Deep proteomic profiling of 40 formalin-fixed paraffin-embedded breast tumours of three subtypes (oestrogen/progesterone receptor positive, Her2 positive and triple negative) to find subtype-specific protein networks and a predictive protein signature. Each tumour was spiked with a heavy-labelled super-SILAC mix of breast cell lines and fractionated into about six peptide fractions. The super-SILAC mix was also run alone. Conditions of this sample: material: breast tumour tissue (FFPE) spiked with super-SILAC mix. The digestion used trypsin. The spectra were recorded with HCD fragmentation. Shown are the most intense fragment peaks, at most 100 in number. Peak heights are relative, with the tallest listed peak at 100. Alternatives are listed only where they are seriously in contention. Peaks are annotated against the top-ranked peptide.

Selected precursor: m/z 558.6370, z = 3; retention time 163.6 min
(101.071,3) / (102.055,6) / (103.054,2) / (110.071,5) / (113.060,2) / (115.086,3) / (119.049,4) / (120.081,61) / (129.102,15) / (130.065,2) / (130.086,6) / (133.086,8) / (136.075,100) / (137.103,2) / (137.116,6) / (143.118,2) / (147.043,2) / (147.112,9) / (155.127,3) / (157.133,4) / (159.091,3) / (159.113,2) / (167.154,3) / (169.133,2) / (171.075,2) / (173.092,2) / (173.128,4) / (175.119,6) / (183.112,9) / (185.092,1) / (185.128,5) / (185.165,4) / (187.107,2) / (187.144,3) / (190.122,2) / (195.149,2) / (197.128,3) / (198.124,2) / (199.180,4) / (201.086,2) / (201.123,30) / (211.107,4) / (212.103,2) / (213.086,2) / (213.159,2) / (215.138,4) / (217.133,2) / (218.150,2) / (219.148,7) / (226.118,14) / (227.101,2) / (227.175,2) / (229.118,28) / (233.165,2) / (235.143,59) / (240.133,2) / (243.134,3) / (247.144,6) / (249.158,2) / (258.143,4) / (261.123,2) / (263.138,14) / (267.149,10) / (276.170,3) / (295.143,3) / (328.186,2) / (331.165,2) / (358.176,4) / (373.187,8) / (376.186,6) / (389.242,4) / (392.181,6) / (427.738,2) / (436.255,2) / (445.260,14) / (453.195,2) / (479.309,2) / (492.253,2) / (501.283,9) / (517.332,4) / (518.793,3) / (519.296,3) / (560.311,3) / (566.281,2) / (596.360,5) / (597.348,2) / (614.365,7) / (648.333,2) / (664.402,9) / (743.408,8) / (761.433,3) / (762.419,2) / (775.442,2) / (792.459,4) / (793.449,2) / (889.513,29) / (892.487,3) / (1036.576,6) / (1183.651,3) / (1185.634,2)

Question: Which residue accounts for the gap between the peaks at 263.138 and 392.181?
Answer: That is a gap of 129.043, so it matches glutamate (E) (residue mass 129.043).

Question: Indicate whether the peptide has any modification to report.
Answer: No, none.

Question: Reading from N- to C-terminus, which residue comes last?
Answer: Lysine, symbol K.

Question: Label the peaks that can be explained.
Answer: {"147.112": "y1 +K", "389.242": "y3 +IE", "517.332": "y4 +K", "664.402": "y5 +F", "792.459": "y6 +Q", "889.513": "y7 +P", "445.260": "y7(2+)", "1036.576": "y8 +F", "518.793": "y8(2+)", "1183.651": "y9 +F", "263.138": "b2 +YV", "392.181": "b3 +E", "129.102": "y1-H2O", "130.086": "y1-NH3", "258.143": "y2-H2O", "436.255": "y7-H2O(2+)", "235.143": "a2", "198.124": "int PQ-CO", "201.123": "int VE-CO", "211.107": "int VE-H2O", "215.138": "int IE-CO", "219.148": "int VF-CO", "226.118": "int PQ", "229.118": "int VE", "243.134": "int IE", "247.144": "int VF", "267.149": "int FF-CO", "276.170": "int FK", "295.143": "int FF", "328.186": "int VEV", "358.176": "int EVF-H2O", "373.187": "int FPQ", "376.186": "int EVF", "501.283": "int PQFK", "614.365": "int PQFKI", "743.408": "int PQFKIE", "101.071": "imm Q", "102.055": "imm E", "120.081": "imm F", "136.075": "imm Y", "519.296": "y8(2+) M+1"}

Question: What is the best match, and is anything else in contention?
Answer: YVEVFFPQFKIEK
Estimated probability: 0.99
Next best: none in contention

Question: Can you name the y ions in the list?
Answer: y1, y3, y4, y5, y6, y7, y8 and y9.

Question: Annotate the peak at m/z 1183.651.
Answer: The ion y9 gives the peak at m/z 1183.651; it corresponds to the last 9 residues (FFPQFKIEK), charge 1+.